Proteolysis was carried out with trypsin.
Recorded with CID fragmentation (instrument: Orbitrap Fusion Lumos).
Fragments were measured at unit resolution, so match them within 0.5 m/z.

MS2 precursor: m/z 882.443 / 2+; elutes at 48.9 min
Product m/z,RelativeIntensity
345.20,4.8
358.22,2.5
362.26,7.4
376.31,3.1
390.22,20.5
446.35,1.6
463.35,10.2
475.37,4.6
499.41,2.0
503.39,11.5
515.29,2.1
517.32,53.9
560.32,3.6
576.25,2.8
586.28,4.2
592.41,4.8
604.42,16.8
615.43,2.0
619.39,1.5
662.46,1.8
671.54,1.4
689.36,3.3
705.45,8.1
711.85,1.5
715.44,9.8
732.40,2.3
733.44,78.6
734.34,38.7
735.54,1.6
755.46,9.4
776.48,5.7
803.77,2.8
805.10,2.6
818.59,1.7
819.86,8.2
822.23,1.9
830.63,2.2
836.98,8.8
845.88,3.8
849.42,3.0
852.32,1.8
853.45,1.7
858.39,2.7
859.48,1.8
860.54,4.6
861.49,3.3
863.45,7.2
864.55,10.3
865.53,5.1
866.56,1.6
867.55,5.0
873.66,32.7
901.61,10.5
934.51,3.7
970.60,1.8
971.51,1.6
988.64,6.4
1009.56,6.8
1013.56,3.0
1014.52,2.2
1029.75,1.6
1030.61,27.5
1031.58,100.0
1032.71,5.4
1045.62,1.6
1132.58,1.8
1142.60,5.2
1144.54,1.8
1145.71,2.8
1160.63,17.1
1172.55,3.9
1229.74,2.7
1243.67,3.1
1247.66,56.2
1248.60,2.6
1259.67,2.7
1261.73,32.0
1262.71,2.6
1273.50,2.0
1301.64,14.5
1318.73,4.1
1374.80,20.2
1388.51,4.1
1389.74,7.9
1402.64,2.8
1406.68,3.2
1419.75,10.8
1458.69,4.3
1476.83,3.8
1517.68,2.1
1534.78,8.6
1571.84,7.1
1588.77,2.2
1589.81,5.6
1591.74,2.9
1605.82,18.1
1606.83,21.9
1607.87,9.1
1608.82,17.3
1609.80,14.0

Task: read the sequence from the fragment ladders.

The precursor at m/z 882.443, charge 2+, has a neutral mass of 1762.871 Da.

Here is the y series, read from the C-terminus and starting from water plus a proton (19.018):
y ion 446.35: +427.33 = an open gap
y ion 517.32: +70.97 = A
y ion 776.48: +259.16 = a gap, perhaps C(+57.02) + V, or M + Q
y ion 863.45: +86.97 = S
y ion 934.51: +71.06 = A
y ion 1031.58: +97.07 = P
y ion 1160.63: +129.05 = E
y ion 1261.73: +101.10 = T
y ion 1374.80: +113.07 = L/I
From: last y ion; to: whole peptide (MH+); difference: 389.08 = C(+57.02) with the terminal +229.16

The b series goes from the N-terminus, and its starting value is a proton (1.007):
b1 390.22: +389.21 = C(+57.02) with the terminal +229.16
b2 503.39: +113.17 = L/I
b3 604.42: +101.03 = T
b4 733.44: +129.02 = E
b5 830.63: +97.19 = P
b6 901.61: +70.98 = A
b7 988.64: +87.03 = S
b8 1045.62: +56.98 = G
b9 1132.58: +86.96 = S
b10 1247.66: +115.08 = D
b11 1318.73: +71.07 = A
b12 1389.74: +71.01 = A
b13 1476.83: +87.09 = S
b14 1589.81: +112.98 = L/I
From the last b ion up to MH+ less water: 156.06 = R

Result: (+229.16)-C(+57.02)LTEPASGSDAASIR, 1762.872 Da (calculated). Caveat: nothing in these steps tells L from I.

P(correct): 99%
Fragment ions: y4 (446.35); y5 +A (517.32); y8 +GSD (776.48); y9 +S (863.45); y10 +A (934.51); y11 +P (1031.58); y12 +E (1160.63); y13 +T (1261.73); y14 +L (1374.80); b1 +(+229.16)-C(+57.02) (390.22); b2 +L (503.39); b3 +T (604.42); b4 +E (733.44); b5 +P (830.63); b6 +A (901.61); b7 +S (988.64); b8 +G (1045.62); b9 +S (1132.58); b10 +D (1247.66); b11 +A (1318.73); b12 +A (1389.74); b13 +S (1476.83); b14 +I (1589.81); y3-NH3 (358.22); y11-H2O (1013.56); y12-H2O (1142.60); y13-H2O (1243.67); b4-H2O (715.44); b7-H2O (970.60); b10-H2O (1229.74); b11-NH3 (1301.64); b13-H2O (1458.69); b14-H2O (1571.84); a1 (362.26); a2 (475.37); a4 (705.45); prec-H2O²⁺ (873.66); b4 M+1 (734.34); y11 M+1 (1032.71); b10 M+1 (1248.60); y13 M+1 (1262.71)